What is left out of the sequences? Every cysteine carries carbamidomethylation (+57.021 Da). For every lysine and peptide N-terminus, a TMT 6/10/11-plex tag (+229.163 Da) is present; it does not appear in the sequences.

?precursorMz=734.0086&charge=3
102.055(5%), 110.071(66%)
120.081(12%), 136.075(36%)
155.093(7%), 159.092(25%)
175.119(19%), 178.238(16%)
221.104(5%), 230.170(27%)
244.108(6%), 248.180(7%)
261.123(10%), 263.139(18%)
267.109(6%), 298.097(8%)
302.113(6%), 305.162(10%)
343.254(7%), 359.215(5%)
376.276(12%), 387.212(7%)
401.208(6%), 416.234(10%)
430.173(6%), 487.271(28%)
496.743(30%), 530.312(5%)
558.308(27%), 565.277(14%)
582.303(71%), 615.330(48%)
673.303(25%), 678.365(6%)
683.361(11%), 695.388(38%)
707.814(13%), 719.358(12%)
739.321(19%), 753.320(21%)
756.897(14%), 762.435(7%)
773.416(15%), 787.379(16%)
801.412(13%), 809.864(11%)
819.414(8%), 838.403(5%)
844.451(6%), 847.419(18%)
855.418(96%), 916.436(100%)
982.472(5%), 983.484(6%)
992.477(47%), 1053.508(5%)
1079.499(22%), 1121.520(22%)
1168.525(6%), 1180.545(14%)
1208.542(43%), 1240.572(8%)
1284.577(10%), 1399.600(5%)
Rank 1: EGAAGWDYEHCLPYFR
Confidence: 0.99
Chemical formula: C98[13C]4H139N24[15N]O28S
Mass error: -0.3 ppm
Explained intensity: 80%
Bond coverage: 13 of 15
Protein's organism: Felis catus
Observed mass: 2199.004 Da
Stretches of unproven order: P13-F15
Peak identities: 916.436: b7; 855.418: y6; 582.303: y4; 110.071: Imm-H; 615.330: b5; 992.477: y7; 1208.542: b9; 695.388: y5; 136.075: Imm-Y; 496.743: y7++; 487.271: b3; 230.170: whole tag; 558.308: b4; 159.092: Imm-W; 673.303: b10++; 1079.499: b8; 1121.520: y8; 753.320: b11++; 175.119: y1; 773.416: a6; 1180.545: a9; 565.277: y4-NH3; 801.412: b6; 120.081: Imm-F; 809.864: b12++; 416.234: b2; 261.123: internal-PY; 1284.577: y9; 305.162: y2-NH3; 298.097: internal-HC; 244.108: internal-GW; 430.173: internal-YEH; 267.109: internal-EH; 678.365: y5-NH3; 302.113: internal-WD; 359.215: b1; 530.312: a4; 1399.600: y10; 102.055: Imm-E

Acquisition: The biological source of the sample is Felis catus. Experimental condition: material: kidney medulla. Protein cleavage by trypsin. Instrument: Orbitrap Fusion Lumos.